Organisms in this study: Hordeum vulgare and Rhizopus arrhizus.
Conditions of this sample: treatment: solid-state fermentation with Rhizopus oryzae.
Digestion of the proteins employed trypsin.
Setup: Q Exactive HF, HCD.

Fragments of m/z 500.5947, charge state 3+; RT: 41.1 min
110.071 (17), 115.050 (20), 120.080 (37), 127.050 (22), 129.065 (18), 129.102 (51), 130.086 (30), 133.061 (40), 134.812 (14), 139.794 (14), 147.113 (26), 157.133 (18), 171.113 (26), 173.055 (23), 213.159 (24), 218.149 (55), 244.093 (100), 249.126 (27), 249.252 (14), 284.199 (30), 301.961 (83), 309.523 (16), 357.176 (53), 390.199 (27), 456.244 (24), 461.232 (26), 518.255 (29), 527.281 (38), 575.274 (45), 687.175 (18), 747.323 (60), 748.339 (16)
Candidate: DQLVAILGDGGAGDAK
Assignment confidence: high
Mods: none; Intensity explained: 65%; Cleavages seen: 11 of 15; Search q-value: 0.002; Protein match: Serpin-Z4 (PAZ1, P06293)
Ion assignments: int(GG) (115.050), int(GA) (129.065), y_1-H2O+ (129.102), y_1-NH3+ (130.086), y_1+ (147.113), int(VA) (171.113), int(GD) (173.055), int(LV) (213.159), y_2+ (218.149), b_2+ (244.093), b_3+ (357.176), y_4+ (390.199), b_4+ (456.244), y_5+ (461.232), y_6+ (518.255), b_5+ (527.281), y_7+ (575.274), y_9+ (747.323)